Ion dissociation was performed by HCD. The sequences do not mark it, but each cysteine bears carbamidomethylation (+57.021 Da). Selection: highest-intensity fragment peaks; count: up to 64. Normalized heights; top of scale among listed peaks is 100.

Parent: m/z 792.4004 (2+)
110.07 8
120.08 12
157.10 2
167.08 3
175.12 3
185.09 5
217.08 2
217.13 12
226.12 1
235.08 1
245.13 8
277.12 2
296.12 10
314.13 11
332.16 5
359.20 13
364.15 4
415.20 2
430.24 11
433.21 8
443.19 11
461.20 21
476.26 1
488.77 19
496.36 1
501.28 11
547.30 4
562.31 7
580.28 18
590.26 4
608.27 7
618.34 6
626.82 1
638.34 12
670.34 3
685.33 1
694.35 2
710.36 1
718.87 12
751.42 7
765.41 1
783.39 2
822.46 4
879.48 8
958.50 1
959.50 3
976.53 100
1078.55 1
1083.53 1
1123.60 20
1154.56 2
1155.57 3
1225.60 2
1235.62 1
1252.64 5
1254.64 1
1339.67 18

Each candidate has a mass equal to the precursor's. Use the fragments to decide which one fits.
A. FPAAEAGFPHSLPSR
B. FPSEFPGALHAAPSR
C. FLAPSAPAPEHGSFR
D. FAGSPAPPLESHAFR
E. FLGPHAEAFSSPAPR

Which one? B, FPSEFPGALHAAPSR.

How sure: 0.99
Assigned peaks:
m/z 110.07: immonium H
m/z 120.08: immonium F
m/z 157.10: internal PS-CO
m/z 167.08: internal PS-H2O
m/z 175.12: y1
m/z 185.09: internal PS
m/z 217.08: internal SE
m/z 217.13: a2
m/z 226.12: internal PGA
m/z 245.13: b2
m/z 277.12: internal EF
m/z 296.12: internal PSE-H2O
m/z 314.13: internal PSE
m/z 332.16: b3
m/z 359.20: y3
m/z 364.15: internal SEF
m/z 430.24: y4
m/z 433.21: a4
m/z 443.19: b4-H2O
m/z 461.20: b4
m/z 476.26: internal PGALH
m/z 488.77: y10^2+
m/z 501.28: y5
m/z 547.30: internal PGALHA
m/z 562.31: y11^2+
m/z 580.28: a5
m/z 590.26: b5-H2O
m/z 608.27: b5
m/z 626.82: y12^2+
m/z 638.34: y6
m/z 670.34: y13^2+
m/z 710.36: y14-NH3^2+
m/z 718.87: y14^2+
m/z 751.42: y7
m/z 783.39: precursor-H2O^2+
m/z 822.46: y8
m/z 879.48: y9
m/z 959.50: y10-NH3
m/z 976.53: y10
m/z 1083.53: b10
m/z 1123.60: y11
m/z 1154.56: b11
m/z 1225.60: b12
m/z 1235.62: y12-NH3
m/z 1252.64: y12
m/z 1339.67: y13